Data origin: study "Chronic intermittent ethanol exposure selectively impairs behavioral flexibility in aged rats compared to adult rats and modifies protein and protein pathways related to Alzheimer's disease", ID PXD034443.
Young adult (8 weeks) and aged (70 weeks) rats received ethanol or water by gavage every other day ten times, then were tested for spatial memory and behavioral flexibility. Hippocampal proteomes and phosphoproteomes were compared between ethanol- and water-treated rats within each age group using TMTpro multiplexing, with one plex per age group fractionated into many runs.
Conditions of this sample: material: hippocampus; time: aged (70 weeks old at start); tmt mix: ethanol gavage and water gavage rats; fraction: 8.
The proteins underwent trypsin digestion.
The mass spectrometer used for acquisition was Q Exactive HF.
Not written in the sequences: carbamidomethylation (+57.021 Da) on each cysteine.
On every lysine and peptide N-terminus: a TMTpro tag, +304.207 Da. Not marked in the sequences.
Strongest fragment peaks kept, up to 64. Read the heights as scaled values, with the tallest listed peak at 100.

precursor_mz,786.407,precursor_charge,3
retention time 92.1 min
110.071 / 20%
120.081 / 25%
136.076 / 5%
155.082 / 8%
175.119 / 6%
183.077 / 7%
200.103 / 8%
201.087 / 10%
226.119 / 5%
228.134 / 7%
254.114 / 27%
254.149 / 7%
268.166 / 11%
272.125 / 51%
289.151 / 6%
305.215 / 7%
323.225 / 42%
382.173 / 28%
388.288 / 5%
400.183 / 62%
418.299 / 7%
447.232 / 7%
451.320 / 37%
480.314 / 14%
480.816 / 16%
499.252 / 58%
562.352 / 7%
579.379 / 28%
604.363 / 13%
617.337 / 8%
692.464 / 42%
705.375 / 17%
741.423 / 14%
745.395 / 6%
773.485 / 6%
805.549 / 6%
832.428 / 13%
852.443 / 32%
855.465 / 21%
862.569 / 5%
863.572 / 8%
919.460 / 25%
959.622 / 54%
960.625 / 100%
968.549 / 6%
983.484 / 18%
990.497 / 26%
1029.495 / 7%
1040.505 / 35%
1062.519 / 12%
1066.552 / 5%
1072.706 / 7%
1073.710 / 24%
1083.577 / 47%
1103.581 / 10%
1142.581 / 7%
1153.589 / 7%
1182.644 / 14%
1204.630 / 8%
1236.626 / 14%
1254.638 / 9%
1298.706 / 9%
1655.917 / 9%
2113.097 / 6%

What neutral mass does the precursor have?
Neutral mass: 2356.199 Da; formula: (m/z − 1.00728) × 3.

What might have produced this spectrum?
LGN[Deamidated]DFMGLTLASSQAVSNAR
Confidence: strong
Not ruled out: none found

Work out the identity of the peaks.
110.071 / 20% ?
120.081 / 25% imm(F)
136.076 / 5% ?
155.082 / 8% ?
175.119 / 6% y1
183.077 / 7% ?
200.103 / 8% ?
201.087 / 10% ?
226.119 / 5% ?
228.134 / 7% ?
254.114 / 27% ?
254.149 / 7% ?
268.166 / 11% ?
272.125 / 51% ?
289.151 / 6% ?
305.215 / 7% tag ion
323.225 / 42% ?
382.173 / 28% ?
388.288 / 5% ?
400.183 / 62% ?
418.299 / 7% b1
447.232 / 7% y4
451.320 / 37% ?
480.314 / 14% ?
480.816 / 16% ?
499.252 / 58% ?
562.352 / 7% a3
579.379 / 28% ?
604.363 / 13% ?
617.337 / 8% y6
692.464 / 42% ?
705.375 / 17% b4
741.423 / 14% ?
745.395 / 6% y7
773.485 / 6% ?
805.549 / 6% ?
832.428 / 13% y8
852.443 / 32% b5
855.465 / 21% ?
862.569 / 5% ?
863.572 / 8% ?
919.460 / 25% y9
959.622 / 54% ?
960.625 / 100% ?
968.549 / 6% ?
983.484 / 18% b6
990.497 / 26% y10
1029.495 / 7% ?
1040.505 / 35% b7
1062.519 / 12% ?
1066.552 / 5% ?
1072.706 / 7% ?
1073.710 / 24% ?
1083.577 / 47% ?
1103.581 / 10% y11
1142.581 / 7% ?
1153.589 / 7% b8
1182.644 / 14% ?
1204.630 / 8% y12
1236.626 / 14% b9-H2O
1254.638 / 9% b9
1298.706 / 9% ?
1655.917 / 9% ?
2113.097 / 6% ?

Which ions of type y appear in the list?
y1, y4, y6, y7, y8, y9, y10, y11 and y12.

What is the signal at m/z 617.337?
Assignment for m/z 617.337: y6, i.e. the last 6 residues (AVSNAR), charge 1+.

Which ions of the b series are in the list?
b1, b4, b5, b6, b7, b8 and b9.

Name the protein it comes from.
Glyoxalase domain-containing protein 4 (Glod4, Q5I0D1), residues 82 to 101; number of other genes with the same peptide: 1.